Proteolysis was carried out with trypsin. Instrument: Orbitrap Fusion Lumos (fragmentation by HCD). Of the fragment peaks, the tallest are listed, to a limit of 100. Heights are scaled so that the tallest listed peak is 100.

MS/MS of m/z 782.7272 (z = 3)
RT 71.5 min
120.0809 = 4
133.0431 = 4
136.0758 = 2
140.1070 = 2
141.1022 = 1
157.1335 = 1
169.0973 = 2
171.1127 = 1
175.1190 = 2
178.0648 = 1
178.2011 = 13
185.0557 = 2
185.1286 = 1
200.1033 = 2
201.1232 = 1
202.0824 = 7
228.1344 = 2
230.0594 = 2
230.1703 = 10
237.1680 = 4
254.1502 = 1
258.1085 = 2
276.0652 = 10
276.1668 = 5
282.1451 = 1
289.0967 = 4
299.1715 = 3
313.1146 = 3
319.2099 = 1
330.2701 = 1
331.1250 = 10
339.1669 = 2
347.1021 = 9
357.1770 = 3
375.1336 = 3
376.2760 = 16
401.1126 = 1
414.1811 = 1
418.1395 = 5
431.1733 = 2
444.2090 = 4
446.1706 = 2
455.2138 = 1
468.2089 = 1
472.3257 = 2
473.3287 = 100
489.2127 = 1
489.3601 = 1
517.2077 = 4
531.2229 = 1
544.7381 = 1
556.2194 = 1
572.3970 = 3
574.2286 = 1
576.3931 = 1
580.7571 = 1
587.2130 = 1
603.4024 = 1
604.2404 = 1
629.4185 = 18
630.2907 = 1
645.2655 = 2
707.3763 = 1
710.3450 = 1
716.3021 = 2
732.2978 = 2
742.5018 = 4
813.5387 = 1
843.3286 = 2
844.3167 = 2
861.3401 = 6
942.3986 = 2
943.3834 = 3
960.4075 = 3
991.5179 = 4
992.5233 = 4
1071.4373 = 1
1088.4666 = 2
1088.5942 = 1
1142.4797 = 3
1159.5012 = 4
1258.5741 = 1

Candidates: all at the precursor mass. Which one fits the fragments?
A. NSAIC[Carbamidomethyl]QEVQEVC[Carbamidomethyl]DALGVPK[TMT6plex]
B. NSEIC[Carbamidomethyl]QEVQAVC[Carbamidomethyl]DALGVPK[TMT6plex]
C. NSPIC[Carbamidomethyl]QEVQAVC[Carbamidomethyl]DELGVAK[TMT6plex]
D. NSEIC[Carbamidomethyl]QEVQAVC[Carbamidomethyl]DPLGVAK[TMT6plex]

B
Matched b and y ions stand at 11 for A, 18 for B, 3 for C and 14 for D.

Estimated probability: 0.99
Explained peaks: y2 (473.3287), y4 (629.4185), y1 (376.2760), cleaved tag (230.1703), int C[Carbamidomethyl]D (276.0652), b3 (331.1250), int C[Carbamidomethyl]DA (347.1021), b2 (202.0824), b7 (861.3401), int C[Carbamidomethyl]QE (418.1395), int C[Carbamidomethyl]QEV (517.2077), y5 (742.5018), b10 (1159.5012), C(cam) immonium (133.0431), int C[Carbamidomethyl]Q (289.0967), y2++ (237.1680), b4 (444.2090), y3 (572.3970), int VC[Carbamidomethyl]D (375.1336), b8 (960.4075), int QEV (357.1770), b3-H2O (313.1146), b10-NH3 (1142.4797), int VQA (299.1715), b8-NH3 (943.3834), int VQ (228.1344), int AVC[Carbamidomethyl]D (446.1706), b2-NH3 (185.0557), int QE (258.1085), b7-NH3 (844.3167), b6 (732.2978), b9 (1088.4666), int QA (200.1033), b7-H2O (843.3286), int QEV-H2O (339.1669), b8-H2O (942.3986), y8 (1088.5942), int AL-CO (157.1335), y6 (813.5387), int EIC[Carbamidomethyl]Q (531.2229), int AV (171.1127), int GVP (254.1502), b9-NH3 (1071.4373), b11 (1258.5741), int AL (185.1286), b5 (604.2404), b5-NH3 (587.2130)